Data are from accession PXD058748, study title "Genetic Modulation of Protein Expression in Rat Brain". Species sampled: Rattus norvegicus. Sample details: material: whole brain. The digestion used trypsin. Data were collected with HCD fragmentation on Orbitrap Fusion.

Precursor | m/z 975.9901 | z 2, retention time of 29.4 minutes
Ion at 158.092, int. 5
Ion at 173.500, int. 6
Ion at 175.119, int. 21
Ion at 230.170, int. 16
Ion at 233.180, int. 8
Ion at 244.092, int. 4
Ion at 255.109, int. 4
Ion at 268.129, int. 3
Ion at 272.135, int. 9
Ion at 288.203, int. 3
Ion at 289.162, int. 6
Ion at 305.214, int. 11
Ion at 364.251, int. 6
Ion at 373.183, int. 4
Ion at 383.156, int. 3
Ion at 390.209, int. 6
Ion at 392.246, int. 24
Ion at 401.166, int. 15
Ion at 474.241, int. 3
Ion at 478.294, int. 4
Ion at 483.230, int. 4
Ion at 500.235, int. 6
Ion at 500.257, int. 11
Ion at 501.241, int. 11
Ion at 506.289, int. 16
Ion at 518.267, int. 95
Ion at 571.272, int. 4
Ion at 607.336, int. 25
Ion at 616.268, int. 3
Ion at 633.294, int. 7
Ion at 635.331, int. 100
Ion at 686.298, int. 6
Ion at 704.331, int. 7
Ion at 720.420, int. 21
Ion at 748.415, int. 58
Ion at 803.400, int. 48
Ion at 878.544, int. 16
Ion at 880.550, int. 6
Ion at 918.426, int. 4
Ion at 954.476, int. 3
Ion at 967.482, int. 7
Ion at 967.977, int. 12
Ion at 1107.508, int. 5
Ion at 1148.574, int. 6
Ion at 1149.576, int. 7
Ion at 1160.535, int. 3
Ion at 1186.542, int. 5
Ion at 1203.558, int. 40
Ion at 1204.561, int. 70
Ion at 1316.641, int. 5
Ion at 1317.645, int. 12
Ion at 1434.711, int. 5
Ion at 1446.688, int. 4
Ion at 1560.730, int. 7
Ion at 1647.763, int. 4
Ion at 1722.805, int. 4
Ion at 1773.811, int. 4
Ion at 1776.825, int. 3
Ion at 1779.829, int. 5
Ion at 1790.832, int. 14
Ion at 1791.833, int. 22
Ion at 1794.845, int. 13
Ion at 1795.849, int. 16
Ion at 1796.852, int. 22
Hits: {"[TMTpro]-SNEIPSTDVADQTNR": "very strong"}
Calculated mass: 1949.9615 Da | Explained intensity: 68% | Cleavages seen: 12 of 14 | Order not shown by the fragments: P5-T7
What each peak is:
mz,ion
175.119,y1
289.162,y2
390.209,y3
518.267,y4
633.294,y5
704.331,y6
803.400,y7
918.426,y8
1203.558,y11
1316.641,y12
392.246,b1
506.289,b2
635.331,b3
748.415,b4
1148.574,b8
158.092,y1-17
272.135,y2-17
373.183,y3-17
500.257,y4-18
501.241,y4-17
616.268,y5-17
1186.542,y11-17
364.251,a1
478.294,a2
607.336,a3
720.420,a4
967.482,prec-17(2+)
244.092,int(NE)
401.166,int(PSTD)
500.235,int(PSTDV)
571.272,int(PSTDVA)
305.214,whole tag
967.977,prec-17(2+) iso1
1149.576,b8 iso1